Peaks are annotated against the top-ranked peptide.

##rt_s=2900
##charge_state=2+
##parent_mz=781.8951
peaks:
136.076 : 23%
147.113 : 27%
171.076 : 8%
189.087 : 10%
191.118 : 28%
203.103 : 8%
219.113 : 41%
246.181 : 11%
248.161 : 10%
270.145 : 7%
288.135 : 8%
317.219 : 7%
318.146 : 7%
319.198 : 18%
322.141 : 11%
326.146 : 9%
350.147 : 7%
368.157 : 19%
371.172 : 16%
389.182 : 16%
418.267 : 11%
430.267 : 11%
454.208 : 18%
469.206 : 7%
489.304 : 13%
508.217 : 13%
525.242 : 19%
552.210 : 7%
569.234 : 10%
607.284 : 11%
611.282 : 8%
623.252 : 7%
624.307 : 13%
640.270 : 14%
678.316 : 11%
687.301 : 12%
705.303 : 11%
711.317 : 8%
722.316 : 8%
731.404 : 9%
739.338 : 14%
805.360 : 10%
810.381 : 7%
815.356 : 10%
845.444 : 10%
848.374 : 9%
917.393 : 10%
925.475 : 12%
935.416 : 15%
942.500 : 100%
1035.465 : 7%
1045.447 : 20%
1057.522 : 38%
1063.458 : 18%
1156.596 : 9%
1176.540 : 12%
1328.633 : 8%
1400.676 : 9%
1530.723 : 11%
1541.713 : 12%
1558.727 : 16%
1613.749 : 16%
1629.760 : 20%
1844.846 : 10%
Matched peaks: 147.113 [y1], 191.118 [a2], 219.113 [b2], 248.161 [y2], 288.135 [b3-H2O], 319.198 [y3], 326.146 [int. PNN], 389.182 [b4-H2O], 418.267 [y4], 454.208 [int. PNNQ], 489.304 [y5], 525.242 [int. PNNQA], 624.307 [int. PNNQAV], 731.404 [y7], 815.356 [b8-NH3], 845.444 [y8], 925.475 [y9-NH3], 942.500 [y9], 1057.522 [y10], 1156.596 [y11]
Potential peptides:
* FASTVDPNNQAVATK, confident, 99%
Molecular formula: C67H107N19O24
Calculated monoisotopic mass: 1561.7736 Da
Mass error: +1.3 ppm
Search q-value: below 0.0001

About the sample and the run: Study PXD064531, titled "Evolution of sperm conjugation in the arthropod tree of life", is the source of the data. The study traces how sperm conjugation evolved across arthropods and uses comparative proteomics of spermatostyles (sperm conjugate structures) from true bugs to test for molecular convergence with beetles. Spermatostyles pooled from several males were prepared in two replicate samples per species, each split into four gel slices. Experimental condition: organism: Cuerna striata; material: spermatostyles (pooled from several males); extract: SDS-PAGE gel slice, in-gel tryptic digest; fraction: gel slice 3. Proteolytic enzyme: trypsin. Spectrometer: Orbitrap Fusion Lumos.